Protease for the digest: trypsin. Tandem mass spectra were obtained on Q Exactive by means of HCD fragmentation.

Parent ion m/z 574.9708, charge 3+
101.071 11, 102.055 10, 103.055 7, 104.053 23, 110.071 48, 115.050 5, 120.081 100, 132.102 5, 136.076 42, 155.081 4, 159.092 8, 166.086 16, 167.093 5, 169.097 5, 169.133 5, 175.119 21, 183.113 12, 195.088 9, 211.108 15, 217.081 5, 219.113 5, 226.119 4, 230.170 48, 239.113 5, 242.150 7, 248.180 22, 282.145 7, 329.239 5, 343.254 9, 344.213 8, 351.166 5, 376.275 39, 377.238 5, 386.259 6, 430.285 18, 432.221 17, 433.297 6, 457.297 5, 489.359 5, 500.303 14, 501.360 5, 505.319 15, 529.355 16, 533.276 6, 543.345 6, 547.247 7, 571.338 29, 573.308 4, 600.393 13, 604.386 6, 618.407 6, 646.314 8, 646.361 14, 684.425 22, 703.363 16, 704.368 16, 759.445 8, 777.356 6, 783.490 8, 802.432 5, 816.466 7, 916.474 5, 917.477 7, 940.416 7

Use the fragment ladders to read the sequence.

At charge 3+, a precursor m/z of 574.9708 gives a neutral mass of 1721.891 Da.

y series (read from the C-terminus; start 19.018, water plus a proton):
y1 175.119: +156.101 = R
y(n) 432.221: +257.102 = a gap, perhaps A + W, or C(+57.02) + P, or E + Q
y(n) 547.247: +115.026 = D
y(n) 646.314: +99.067 = V
y(n) 777.356: +131.042 = M
y(n) 940.416: +163.060 = Y
Taking the last y ion from MH+ leaves 782.48 = a gap, not read here

Start at 1.007 (a proton) and follow the b series from the N-terminus:
b(n) 386.259: +385.252 = a gap, perhaps R, or G + V, after taking off the terminal +229.16
b(n) 500.303: +114.044 = N
b(n) 571.338: +71.035 = A
b(n) 684.425: +113.087 = L/I
b(n) 783.490: +99.065 = V

Combined: (385.252 Da)NALVYMVD(257.102 Da)R. These steps give only the mass of each gap. I and L are not distinguished.

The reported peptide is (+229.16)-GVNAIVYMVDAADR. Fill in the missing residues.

The gap of 385.252 is (+229.16)-GV, calculated 385.253.
The gap of 257.102 is AAD, calculated 257.101.
Its calculated mass is 1721.897 Da, and the precursor gives 1721.891.

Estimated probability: 99%
Matched peaks:
- y1, 175.119
- y4, 432.221
- y5, 547.247
- y6, 646.314
- y7, 777.356
- y8, 940.416
- b2, 386.259
- b3, 500.303
- b4, 571.338
- b5, 684.425
- b6, 783.490
- a4, 543.345
- immonium M, 104.053
- immonium Y, 136.076
- tag ion, 230.170